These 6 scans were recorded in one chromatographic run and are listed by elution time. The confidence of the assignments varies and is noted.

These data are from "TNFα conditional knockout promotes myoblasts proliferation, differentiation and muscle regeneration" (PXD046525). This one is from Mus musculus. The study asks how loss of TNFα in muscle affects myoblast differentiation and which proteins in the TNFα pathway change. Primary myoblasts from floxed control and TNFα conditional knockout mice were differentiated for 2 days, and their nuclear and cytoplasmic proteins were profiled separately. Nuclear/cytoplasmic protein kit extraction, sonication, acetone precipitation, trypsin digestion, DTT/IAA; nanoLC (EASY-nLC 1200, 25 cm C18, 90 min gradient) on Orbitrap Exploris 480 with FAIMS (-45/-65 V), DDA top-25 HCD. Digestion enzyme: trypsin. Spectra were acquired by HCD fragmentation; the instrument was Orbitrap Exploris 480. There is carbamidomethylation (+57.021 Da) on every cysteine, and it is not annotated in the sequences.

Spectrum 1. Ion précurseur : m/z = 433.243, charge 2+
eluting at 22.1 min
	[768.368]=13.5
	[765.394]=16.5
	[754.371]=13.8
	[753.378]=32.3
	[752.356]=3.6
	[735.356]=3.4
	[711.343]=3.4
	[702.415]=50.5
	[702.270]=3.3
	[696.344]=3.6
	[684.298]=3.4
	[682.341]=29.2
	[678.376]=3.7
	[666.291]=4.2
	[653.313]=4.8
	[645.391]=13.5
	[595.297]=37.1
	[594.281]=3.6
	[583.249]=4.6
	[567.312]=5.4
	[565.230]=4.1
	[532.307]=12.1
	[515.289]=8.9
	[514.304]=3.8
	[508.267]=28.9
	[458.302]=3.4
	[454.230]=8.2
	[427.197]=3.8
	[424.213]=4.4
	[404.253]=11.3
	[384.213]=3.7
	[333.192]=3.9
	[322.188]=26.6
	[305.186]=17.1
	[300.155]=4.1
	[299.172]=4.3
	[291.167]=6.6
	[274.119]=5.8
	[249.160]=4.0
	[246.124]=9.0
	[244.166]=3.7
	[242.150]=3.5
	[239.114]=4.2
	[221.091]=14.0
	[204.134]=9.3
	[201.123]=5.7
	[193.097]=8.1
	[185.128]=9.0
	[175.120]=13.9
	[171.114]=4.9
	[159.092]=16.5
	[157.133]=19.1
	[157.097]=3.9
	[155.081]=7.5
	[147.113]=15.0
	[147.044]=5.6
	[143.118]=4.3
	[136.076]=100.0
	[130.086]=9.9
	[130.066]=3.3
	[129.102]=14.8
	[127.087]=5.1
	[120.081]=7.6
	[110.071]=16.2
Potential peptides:
#1 YGLQVTGK 0.99
What each peak is:
	[768.368]=13.5 (?)
	[765.394]=16.5 (?)
	[754.371]=13.8 (?)
	[753.378]=32.3 (?)
	[752.356]=3.6 (?)
	[735.356]=3.4 (?)
	[711.343]=3.4 (?)
	[702.415]=50.5 (y7)
	[702.270]=3.3 (?)
	[696.344]=3.6 (?)
	[684.298]=3.4 (?)
	[682.341]=29.2 (?)
	[678.376]=3.7 (?)
	[666.291]=4.2 (?)
	[653.313]=4.8 (?)
	[645.391]=13.5 (y6)
	[595.297]=37.1 (?)
	[594.281]=3.6 (?)
	[583.249]=4.6 (?)
	[567.312]=5.4 (?)
	[565.230]=4.1 (?)
	[532.307]=12.1 (y5)
	[515.289]=8.9 (y5-NH3)
	[514.304]=3.8 (y5-H2O)
	[508.267]=28.9 (?)
	[458.302]=3.4 (?)
	[454.230]=8.2 (?)
	[427.197]=3.8 (?)
	[424.213]=4.4 (?)
	[404.253]=11.3 (y4)
	[384.213]=3.7 (?)
	[333.192]=3.9 (?)
	[322.188]=26.6 (?)
	[305.186]=17.1 (y3)
	[300.155]=4.1 (?)
	[299.172]=4.3 (internal GLQ)
	[291.167]=6.6 (?)
	[274.119]=5.8 (?)
	[249.160]=4.0 (?)
	[246.124]=9.0 (?)
	[244.166]=3.7 (?)
	[242.150]=3.5 (?)
	[239.114]=4.2 (?)
	[221.091]=14.0 (b2)
	[204.134]=9.3 (y2)
	[201.123]=5.7 (?)
	[193.097]=8.1 (a2)
	[185.128]=9.0 (?)
	[175.120]=13.9 (?)
	[171.114]=4.9 (?)
	[159.092]=16.5 (?)
	[157.133]=19.1 (?)
	[157.097]=3.9 (?)
	[155.081]=7.5 (?)
	[147.113]=15.0 (y1)
	[147.044]=5.6 (?)
	[143.118]=4.3 (?)
	[136.076]=100.0 (immonium Y)
	[130.086]=9.9 (y1-NH3)
	[130.066]=3.3 (?)
	[129.102]=14.8 (y1-H2O)
	[127.087]=5.1 (?)
	[120.081]=7.6 (?)
	[110.071]=16.2 (?)

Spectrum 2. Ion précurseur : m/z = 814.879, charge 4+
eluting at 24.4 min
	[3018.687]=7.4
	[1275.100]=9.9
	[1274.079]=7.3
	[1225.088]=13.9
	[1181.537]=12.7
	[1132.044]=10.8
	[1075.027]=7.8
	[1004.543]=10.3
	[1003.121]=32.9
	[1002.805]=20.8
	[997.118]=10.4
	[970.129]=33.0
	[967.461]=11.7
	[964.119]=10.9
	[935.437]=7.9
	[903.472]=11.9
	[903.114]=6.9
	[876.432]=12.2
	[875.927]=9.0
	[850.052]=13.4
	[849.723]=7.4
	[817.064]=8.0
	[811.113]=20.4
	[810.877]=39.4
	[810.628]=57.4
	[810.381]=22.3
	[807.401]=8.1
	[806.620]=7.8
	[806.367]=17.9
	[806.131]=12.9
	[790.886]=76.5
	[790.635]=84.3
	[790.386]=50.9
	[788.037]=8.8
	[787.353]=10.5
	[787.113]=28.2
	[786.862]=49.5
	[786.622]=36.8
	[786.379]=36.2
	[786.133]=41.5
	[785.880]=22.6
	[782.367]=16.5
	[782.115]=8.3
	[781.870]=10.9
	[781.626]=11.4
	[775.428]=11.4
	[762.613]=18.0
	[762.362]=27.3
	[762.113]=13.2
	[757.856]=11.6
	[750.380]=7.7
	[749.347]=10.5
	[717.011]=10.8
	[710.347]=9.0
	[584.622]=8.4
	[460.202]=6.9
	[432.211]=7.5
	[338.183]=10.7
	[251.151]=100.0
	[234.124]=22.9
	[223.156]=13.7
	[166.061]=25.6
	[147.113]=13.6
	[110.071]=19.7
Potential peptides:
#1 LHSDSGISVDS[Phospho]QSLHDQQTHTQTASGQALK 0.50
#2 LHSDSGISVDSQS[Phospho]LHDQQTHTQTASGQALK 0.25
#3 LHSDSGIS[Phospho]VDSQSLHDQQTHTQTASGQALK 0.10
What each peak is (top candidate):
	[3018.687]=7.4 (?)
	[1275.100]=9.9 (?)
	[1274.079]=7.3 (y23(2+))
	[1225.088]=13.9 (y23-H3PO4(2+))
	[1181.537]=12.7 (?)
	[1132.044]=10.8 (y21-H3PO4(2+))
	[1075.027]=7.8 (?)
	[1004.543]=10.3 (y10)
	[1003.121]=32.9 (?)
	[1002.805]=20.8 (?)
	[997.118]=10.4 (?)
	[970.129]=33.0 (?)
	[967.461]=11.7 (?)
	[964.119]=10.9 (?)
	[935.437]=7.9 (y26(3+))
	[903.472]=11.9 (?)
	[903.114]=6.9 (?)
	[876.432]=12.2 (y16(2+) iso1)
	[875.927]=9.0 (y16(2+))
	[850.052]=13.4 (y23(3+) iso1)
	[849.723]=7.4 (y23(3+))
	[817.064]=8.0 (?)
	[811.113]=20.4 (?)
	[810.877]=39.4 (precursor-NH3(4+) iso1)
	[810.628]=57.4 (precursor-NH3(4+))
	[810.381]=22.3 (precursor-H2O(4+))
	[807.401]=8.1 (y15(2+))
	[806.620]=7.8 (?)
	[806.367]=17.9 (?)
	[806.131]=12.9 (?)
	[790.886]=76.5 (precursor-H3PO4(4+) iso2)
	[790.635]=84.3 (precursor-H3PO4(4+) iso1)
	[790.386]=50.9 (precursor-H3PO4(4+))
	[788.037]=8.8 (?)
	[787.353]=10.5 (?)
	[787.113]=28.2 (?)
	[786.862]=49.5 (?)
	[786.622]=36.8 (?)
	[786.379]=36.2 (?)
	[786.133]=41.5 (?)
	[785.880]=22.6 (?)
	[782.367]=16.5 (?)
	[782.115]=8.3 (?)
	[781.870]=10.9 (?)
	[781.626]=11.4 (?)
	[775.428]=11.4 (y8)
	[762.613]=18.0 (?)
	[762.362]=27.3 (?)
	[762.113]=13.2 (?)
	[757.856]=11.6 (?)
	[750.380]=7.7 (?)
	[749.347]=10.5 (y20(3+))
	[717.011]=10.8 (?)
	[710.347]=9.0 (b7)
	[584.622]=8.4 (?)
	[460.202]=6.9 (?)
	[432.211]=7.5 (?)
	[338.183]=10.7 (b3)
	[251.151]=100.0 (b2)
	[234.124]=22.9 (?)
	[223.156]=13.7 (a2)
	[166.061]=25.6 (?)
	[147.113]=13.6 (y1)
	[110.071]=19.7 (immonium H)

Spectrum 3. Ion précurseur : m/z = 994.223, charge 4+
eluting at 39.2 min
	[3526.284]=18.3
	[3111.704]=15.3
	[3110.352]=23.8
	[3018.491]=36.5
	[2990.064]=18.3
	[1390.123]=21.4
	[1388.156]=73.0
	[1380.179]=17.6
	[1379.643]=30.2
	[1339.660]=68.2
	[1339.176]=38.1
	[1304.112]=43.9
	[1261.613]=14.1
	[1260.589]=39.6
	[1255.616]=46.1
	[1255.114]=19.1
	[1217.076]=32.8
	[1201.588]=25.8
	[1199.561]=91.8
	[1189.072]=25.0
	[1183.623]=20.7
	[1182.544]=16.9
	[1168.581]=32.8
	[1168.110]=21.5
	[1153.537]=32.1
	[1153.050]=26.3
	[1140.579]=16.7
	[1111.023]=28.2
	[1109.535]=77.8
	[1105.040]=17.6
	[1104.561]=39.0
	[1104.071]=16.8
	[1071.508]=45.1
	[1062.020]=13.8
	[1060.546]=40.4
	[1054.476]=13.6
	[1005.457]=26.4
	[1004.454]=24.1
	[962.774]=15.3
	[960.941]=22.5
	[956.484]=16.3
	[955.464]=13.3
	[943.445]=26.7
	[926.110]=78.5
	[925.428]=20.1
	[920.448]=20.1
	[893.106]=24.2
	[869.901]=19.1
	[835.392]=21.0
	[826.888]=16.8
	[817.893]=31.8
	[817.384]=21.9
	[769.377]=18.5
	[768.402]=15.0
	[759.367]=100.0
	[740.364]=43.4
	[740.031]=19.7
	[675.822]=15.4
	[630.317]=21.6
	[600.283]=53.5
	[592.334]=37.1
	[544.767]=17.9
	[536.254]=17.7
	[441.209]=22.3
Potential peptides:
#1 KANSTQEPSQQPASSGASPLSASEGPES[Phospho]PGSSRPSVAGLR 0.90
What each peak is:
	[3526.284]=18.3 (?)
	[3111.704]=15.3 (?)
	[3110.352]=23.8 (?)
	[3018.491]=36.5 (?)
	[2990.064]=18.3 (?)
	[1390.123]=21.4 (?)
	[1388.156]=73.0 (y29(2+))
	[1380.179]=17.6 (?)
	[1379.643]=30.2 (y29-NH3(2+))
	[1339.660]=68.2 (?)
	[1339.176]=38.1 (y29-H3PO4(2+))
	[1304.112]=43.9 (y27(2+))
	[1261.613]=14.1 (?)
	[1260.589]=39.6 (y26(2+))
	[1255.616]=46.1 (y27-H3PO4(2+) iso1)
	[1255.114]=19.1 (y27-H3PO4(2+))
	[1217.076]=32.8 (y25(2+))
	[1201.588]=25.8 (?)
	[1199.561]=91.8 (b11)
	[1189.072]=25.0 (?)
	[1183.623]=20.7 (?)
	[1182.544]=16.9 (b11-NH3)
	[1168.581]=32.8 (?)
	[1168.110]=21.5 (?)
	[1153.537]=32.1 (?)
	[1153.050]=26.3 (y23(2+))
	[1140.579]=16.7 (?)
	[1111.023]=28.2 (?)
	[1109.535]=77.8 (y22(2+))
	[1105.040]=17.6 (?)
	[1104.561]=39.0 (?)
	[1104.071]=16.8 (y23-H3PO4(2+))
	[1071.508]=45.1 (b10)
	[1062.020]=13.8 (?)
	[1060.546]=40.4 (y22-H3PO4(2+))
	[1054.476]=13.6 (b10-NH3)
	[1005.457]=26.4 (?)
	[1004.454]=24.1 (y20(2+))
	[962.774]=15.3 (?)
	[960.941]=22.5 (y19(2+))
	[956.484]=16.3 (?)
	[955.464]=13.3 (y20-H3PO4(2+))
	[943.445]=26.7 (b9)
	[926.110]=78.5 (?)
	[925.428]=20.1 (y18(2+))
	[920.448]=20.1 (?)
	[893.106]=24.2 (?)
	[869.901]=19.1 (b18-H2O(2+))
	[835.392]=21.0 (b17(2+))
	[826.888]=16.8 (b17-NH3(2+))
	[817.893]=31.8 (y16(2+) iso1)
	[817.384]=21.9 (y16(2+))
	[769.377]=18.5 (?)
	[768.402]=15.0 (y16-H3PO4(2+))
	[759.367]=100.0 (b7)
	[740.364]=43.4 (y14(2+))
	[740.031]=19.7 (y22(3+))
	[675.822]=15.4 (y13(2+))
	[630.317]=21.6 (b6)
	[600.283]=53.5 (b11(2+))
	[592.334]=37.1 (y12(2+))
	[544.767]=17.9 (?)
	[536.254]=17.7 (b10(2+))
	[441.209]=22.3 (internal PSQQ)

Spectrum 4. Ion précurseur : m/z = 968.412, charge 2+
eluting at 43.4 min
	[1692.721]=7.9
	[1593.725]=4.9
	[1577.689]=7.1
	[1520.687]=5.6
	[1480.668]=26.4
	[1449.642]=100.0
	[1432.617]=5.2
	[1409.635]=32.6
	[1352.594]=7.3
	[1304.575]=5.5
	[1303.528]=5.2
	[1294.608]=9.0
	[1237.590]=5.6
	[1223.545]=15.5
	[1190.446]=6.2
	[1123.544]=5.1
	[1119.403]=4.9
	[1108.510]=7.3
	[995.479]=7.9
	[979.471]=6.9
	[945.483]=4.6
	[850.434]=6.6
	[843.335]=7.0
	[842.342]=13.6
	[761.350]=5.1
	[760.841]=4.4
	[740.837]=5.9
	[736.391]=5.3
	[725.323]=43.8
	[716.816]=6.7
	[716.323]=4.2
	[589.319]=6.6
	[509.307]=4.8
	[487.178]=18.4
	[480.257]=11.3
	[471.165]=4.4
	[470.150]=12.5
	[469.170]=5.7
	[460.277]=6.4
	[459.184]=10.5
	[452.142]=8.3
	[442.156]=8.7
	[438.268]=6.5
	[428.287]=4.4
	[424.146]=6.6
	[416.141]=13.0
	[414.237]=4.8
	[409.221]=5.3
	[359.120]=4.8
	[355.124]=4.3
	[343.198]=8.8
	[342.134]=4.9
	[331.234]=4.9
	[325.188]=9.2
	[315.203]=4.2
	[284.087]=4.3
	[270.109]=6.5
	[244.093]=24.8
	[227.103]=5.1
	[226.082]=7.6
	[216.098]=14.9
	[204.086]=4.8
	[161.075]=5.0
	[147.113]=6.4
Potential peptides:
#1 NEN[Deamidated]GAPEDEENFEEAIK 0.99
What each peak is:
	[1692.721]=7.9 (y15)
	[1593.725]=4.9 (?)
	[1577.689]=7.1 (y14)
	[1520.687]=5.6 (y13)
	[1480.668]=26.4 (?)
	[1449.642]=100.0 (y12)
	[1432.617]=5.2 (y12-NH3)
	[1409.635]=32.6 (?)
	[1352.594]=7.3 (y11)
	[1304.575]=5.5 (?)
	[1303.528]=5.2 (?)
	[1294.608]=9.0 (?)
	[1237.590]=5.6 (?)
	[1223.545]=15.5 (y10)
	[1190.446]=6.2 (?)
	[1123.544]=5.1 (?)
	[1119.403]=4.9 (?)
	[1108.510]=7.3 (y9)
	[995.479]=7.9 (?)
	[979.471]=6.9 (y8)
	[945.483]=4.6 (?)
	[850.434]=6.6 (y7)
	[843.335]=7.0 (?)
	[842.342]=13.6 (?)
	[761.350]=5.1 (?)
	[760.841]=4.4 (y13(2+))
	[740.837]=5.9 (?)
	[736.391]=5.3 (y6)
	[725.323]=43.8 (y12(2+))
	[716.816]=6.7 (y12-NH3(2+))
	[716.323]=4.2 (y12-H2O(2+))
	[589.319]=6.6 (y5)
	[509.307]=4.8 (?)
	[487.178]=18.4 (b5)
	[480.257]=11.3 (?)
	[471.165]=4.4 (?)
	[470.150]=12.5 (b5-NH3)
	[469.170]=5.7 (b5-H2O)
	[460.277]=6.4 (y4)
	[459.184]=10.5 (a5)
	[452.142]=8.3 (?)
	[442.156]=8.7 (?)
	[438.268]=6.5 (?)
	[428.287]=4.4 (?)
	[424.146]=6.6 (?)
	[416.141]=13.0 (b4)
	[414.237]=4.8 (?)
	[409.221]=5.3 (?)
	[359.120]=4.8 (b3)
	[355.124]=4.3 (?)
	[343.198]=8.8 (?)
	[342.134]=4.9 (?)
	[331.234]=4.9 (y3)
	[325.188]=9.2 (?)
	[315.203]=4.2 (?)
	[284.087]=4.3 (?)
	[270.109]=6.5 (?)
	[244.093]=24.8 (b2)
	[227.103]=5.1 (internal PE)
	[226.082]=7.6 (b2-H2O)
	[216.098]=14.9 (a2)
	[204.086]=4.8 (?)
	[161.075]=5.0 (?)
	[147.113]=6.4 (y1)

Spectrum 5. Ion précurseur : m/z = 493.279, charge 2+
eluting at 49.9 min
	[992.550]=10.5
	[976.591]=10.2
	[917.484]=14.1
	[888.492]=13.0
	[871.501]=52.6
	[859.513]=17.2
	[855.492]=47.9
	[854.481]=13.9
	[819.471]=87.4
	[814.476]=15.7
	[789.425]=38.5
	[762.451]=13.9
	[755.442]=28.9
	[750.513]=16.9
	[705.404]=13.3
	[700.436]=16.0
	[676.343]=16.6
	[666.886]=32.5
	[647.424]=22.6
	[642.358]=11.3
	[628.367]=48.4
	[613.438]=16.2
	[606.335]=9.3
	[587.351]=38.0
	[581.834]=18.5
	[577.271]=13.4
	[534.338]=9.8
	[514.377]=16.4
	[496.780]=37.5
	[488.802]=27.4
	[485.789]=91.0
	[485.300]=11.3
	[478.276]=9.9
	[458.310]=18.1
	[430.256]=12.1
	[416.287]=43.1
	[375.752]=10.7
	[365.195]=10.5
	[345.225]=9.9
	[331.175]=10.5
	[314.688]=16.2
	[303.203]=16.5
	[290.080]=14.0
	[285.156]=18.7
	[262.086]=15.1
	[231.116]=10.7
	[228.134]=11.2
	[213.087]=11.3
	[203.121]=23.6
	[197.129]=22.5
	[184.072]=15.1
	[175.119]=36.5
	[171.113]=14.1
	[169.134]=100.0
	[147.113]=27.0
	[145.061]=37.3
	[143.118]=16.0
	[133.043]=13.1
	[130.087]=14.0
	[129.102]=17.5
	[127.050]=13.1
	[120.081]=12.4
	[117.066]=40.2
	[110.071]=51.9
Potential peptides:
#1 PVIVDWTR 0.85
What each peak is:
	[992.550]=10.5 (?)
	[976.591]=10.2 (?)
	[917.484]=14.1 (?)
	[888.492]=13.0 (y7)
	[871.501]=52.6 (?)
	[859.513]=17.2 (?)
	[855.492]=47.9 (?)
	[854.481]=13.9 (?)
	[819.471]=87.4 (?)
	[814.476]=15.7 (?)
	[789.425]=38.5 (y6)
	[762.451]=13.9 (?)
	[755.442]=28.9 (?)
	[750.513]=16.9 (?)
	[705.404]=13.3 (?)
	[700.436]=16.0 (?)
	[676.343]=16.6 (y5)
	[666.886]=32.5 (?)
	[647.424]=22.6 (?)
	[642.358]=11.3 (?)
	[628.367]=48.4 (?)
	[613.438]=16.2 (?)
	[606.335]=9.3 (?)
	[587.351]=38.0 (?)
	[581.834]=18.5 (?)
	[577.271]=13.4 (y4)
	[534.338]=9.8 (?)
	[514.377]=16.4 (?)
	[496.780]=37.5 (?)
	[488.802]=27.4 (?)
	[485.789]=91.0 (?)
	[485.300]=11.3 (?)
	[478.276]=9.9 (?)
	[458.310]=18.1 (?)
	[430.256]=12.1 (?)
	[416.287]=43.1 (?)
	[375.752]=10.7 (?)
	[365.195]=10.5 (?)
	[345.225]=9.9 (?)
	[331.175]=10.5 (?)
	[314.688]=16.2 (?)
	[303.203]=16.5 (?)
	[290.080]=14.0 (?)
	[285.156]=18.7 (?)
	[262.086]=15.1 (?)
	[231.116]=10.7 (?)
	[228.134]=11.2 (?)
	[213.087]=11.3 (?)
	[203.121]=23.6 (?)
	[197.129]=22.5 (b2)
	[184.072]=15.1 (?)
	[175.119]=36.5 (y1)
	[171.113]=14.1 (?)
	[169.134]=100.0 (a2)
	[147.113]=27.0 (?)
	[145.061]=37.3 (?)
	[143.118]=16.0 (?)
	[133.043]=13.1 (?)
	[130.087]=14.0 (?)
	[129.102]=17.5 (?)
	[127.050]=13.1 (?)
	[120.081]=12.4 (?)
	[117.066]=40.2 (?)
	[110.071]=51.9 (?)

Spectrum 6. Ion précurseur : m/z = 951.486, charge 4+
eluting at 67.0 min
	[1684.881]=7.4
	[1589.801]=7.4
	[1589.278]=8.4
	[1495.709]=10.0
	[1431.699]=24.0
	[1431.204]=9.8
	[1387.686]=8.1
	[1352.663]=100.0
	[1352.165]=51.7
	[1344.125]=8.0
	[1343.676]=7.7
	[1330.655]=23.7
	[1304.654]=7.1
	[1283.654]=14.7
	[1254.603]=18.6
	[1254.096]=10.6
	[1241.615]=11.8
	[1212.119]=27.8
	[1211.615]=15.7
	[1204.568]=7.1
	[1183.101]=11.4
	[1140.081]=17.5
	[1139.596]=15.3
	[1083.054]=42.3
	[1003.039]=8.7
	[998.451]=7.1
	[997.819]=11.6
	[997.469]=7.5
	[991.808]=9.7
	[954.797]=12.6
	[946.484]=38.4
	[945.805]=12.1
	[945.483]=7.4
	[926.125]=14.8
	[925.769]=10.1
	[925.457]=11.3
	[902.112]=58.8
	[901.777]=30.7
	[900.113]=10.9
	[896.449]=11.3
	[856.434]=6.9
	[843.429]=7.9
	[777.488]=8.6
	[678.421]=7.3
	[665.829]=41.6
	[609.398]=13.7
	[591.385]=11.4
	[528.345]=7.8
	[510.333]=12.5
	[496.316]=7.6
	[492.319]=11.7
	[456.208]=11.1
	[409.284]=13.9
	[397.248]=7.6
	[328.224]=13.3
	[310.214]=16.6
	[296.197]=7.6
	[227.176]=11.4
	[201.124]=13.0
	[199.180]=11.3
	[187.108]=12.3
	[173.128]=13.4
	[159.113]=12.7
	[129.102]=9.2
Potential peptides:
#1 LLTVTVSVESAPVVENDIHN[Deamidated]GTPVPQENIKEEESK 0.60
#2 LLTVTVSVESAPVVEN[Deamidated]DIHNGTPVPQENIKEEESK 0.15
What each peak is (top candidate):
	[1684.881]=7.4 (?)
	[1589.801]=7.4 (?)
	[1589.278]=8.4 (?)
	[1495.709]=10.0 (y27(2+))
	[1431.699]=24.0 (y26(2+) iso1)
	[1431.204]=9.8 (y26(2+))
	[1387.686]=8.1 (y25(2+))
	[1352.663]=100.0 (y24(2+) iso1)
	[1352.165]=51.7 (y24(2+))
	[1344.125]=8.0 (?)
	[1343.676]=7.7 (?)
	[1330.655]=23.7 (y11)
	[1304.654]=7.1 (?)
	[1283.654]=14.7 (?)
	[1254.603]=18.6 (y22(2+) iso1)
	[1254.096]=10.6 (y22(2+))
	[1241.615]=11.8 (?)
	[1212.119]=27.8 (?)
	[1211.615]=15.7 (?)
	[1204.568]=7.1 (y21(2+))
	[1183.101]=11.4 (?)
	[1140.081]=17.5 (?)
	[1139.596]=15.3 (?)
	[1083.054]=42.3 (?)
	[1003.039]=8.7 (?)
	[998.451]=7.1 (?)
	[997.819]=11.6 (?)
	[997.469]=7.5 (?)
	[991.808]=9.7 (?)
	[954.797]=12.6 (?)
	[946.484]=38.4 (?)
	[945.805]=12.1 (?)
	[945.483]=7.4 (?)
	[926.125]=14.8 (?)
	[925.769]=10.1 (?)
	[925.457]=11.3 (y25(3+))
	[902.112]=58.8 (y24(3+) iso1)
	[901.777]=30.7 (y24(3+))
	[900.113]=10.9 (?)
	[896.449]=11.3 (?)
	[856.434]=6.9 (?)
	[843.429]=7.9 (?)
	[777.488]=8.6 (?)
	[678.421]=7.3 (?)
	[665.829]=41.6 (y11(2+))
	[609.398]=13.7 (b6-H2O)
	[591.385]=11.4 (?)
	[528.345]=7.8 (b5)
	[510.333]=12.5 (b5-H2O)
	[496.316]=7.6 (?)
	[492.319]=11.7 (?)
	[456.208]=11.1 (?)
	[409.284]=13.9 (b4-H2O)
	[397.248]=7.6 (?)
	[328.224]=13.3 (b3)
	[310.214]=16.6 (b3-H2O)
	[296.197]=7.6 (internal PVV)
	[227.176]=11.4 (b2)
	[201.124]=13.0 (?)
	[199.180]=11.3 (a2)
	[187.108]=12.3 (?)
	[173.128]=13.4 (?)
	[159.113]=12.7 (?)
	[129.102]=9.2 (y1-H2O)